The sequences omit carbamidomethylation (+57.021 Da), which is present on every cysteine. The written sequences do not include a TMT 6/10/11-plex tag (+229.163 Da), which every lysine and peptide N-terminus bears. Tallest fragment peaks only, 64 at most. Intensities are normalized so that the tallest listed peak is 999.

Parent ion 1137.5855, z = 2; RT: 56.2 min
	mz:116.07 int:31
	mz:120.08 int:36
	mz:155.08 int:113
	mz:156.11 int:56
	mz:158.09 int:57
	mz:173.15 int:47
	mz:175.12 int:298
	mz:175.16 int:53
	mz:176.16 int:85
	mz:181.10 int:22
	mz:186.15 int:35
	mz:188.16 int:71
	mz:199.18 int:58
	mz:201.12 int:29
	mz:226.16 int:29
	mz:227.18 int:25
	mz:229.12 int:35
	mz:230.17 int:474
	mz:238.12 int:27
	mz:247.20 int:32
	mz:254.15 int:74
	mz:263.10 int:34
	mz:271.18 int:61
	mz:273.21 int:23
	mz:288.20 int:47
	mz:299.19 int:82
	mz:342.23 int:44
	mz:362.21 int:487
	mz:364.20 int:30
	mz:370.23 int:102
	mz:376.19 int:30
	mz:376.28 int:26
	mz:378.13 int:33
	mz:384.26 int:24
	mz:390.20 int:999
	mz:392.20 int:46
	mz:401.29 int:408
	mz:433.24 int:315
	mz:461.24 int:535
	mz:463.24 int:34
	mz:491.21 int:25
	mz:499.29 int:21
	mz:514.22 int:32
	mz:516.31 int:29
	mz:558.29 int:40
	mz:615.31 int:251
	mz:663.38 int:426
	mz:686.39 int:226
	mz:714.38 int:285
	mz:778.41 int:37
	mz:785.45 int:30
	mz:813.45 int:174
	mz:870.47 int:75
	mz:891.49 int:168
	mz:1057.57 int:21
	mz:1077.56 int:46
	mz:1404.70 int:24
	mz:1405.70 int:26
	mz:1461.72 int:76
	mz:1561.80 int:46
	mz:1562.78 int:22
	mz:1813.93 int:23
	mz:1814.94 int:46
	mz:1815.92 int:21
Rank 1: CAPGVVGPTEADIDFDIIR
Posterior probability: 0.99
Modified residues: only the fixed ones
Formula: C97[13C]4H161N24[15N]O32S
Intensity explained: 86%
Backbone bonds with an ion: 15 of 18
Protein: Filamin-A (Flna, Q8BTM8)
Position in protein: 810-828
Organism: Mus musculus
Order not fixed by the main ion series: P8-E10, A11-D12
Peak annotations:
F immonium 120.08
internal-PG 155.08
y1-NH3 158.09
y1 175.12
internal-II-CO 199.18
internal-DI-CO 201.12
internal-II 227.18
internal-DI 229.12
whole tag 230.17
internal-PGV 254.15
internal-DF 263.10
y2-NH3 271.18
y2 288.20
a1 362.21
internal-IDF 376.19
internal-DFD 378.13
y3-NH3 384.26
b1 390.20
y3 401.29
a2 433.24
b2 461.24
internal-DIDF 491.21
y4-NH3 499.29
internal-PTEAD 514.22
y4 516.31
b3 558.29
b4 615.31
y5 663.38
a5 686.39
b5 714.38
y6 778.41
a6 785.45
b6 813.45
b7 870.47
y7 891.49
y9 1077.56
y12 1404.70
y12 13C 1405.70
y13 1461.72
y17 1813.93
y17 13C 1814.94

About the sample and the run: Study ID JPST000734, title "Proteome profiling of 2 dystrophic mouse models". In terms of species, the sample is from Mus musculus. Experimental condition: strain: C57BL/6 background; material: tibialis anterior muscle; health: mixed: healthy and Duchenne muscular dystrophy models; time: 80 weeks of age; multiplexed genotypes: wild type, mdx, mdx52 (3 mice each); fraction: IEF fraction 10. Proteolysis: trypsin. The fragmentation method was HCD, and the measurements were made on Q Exactive.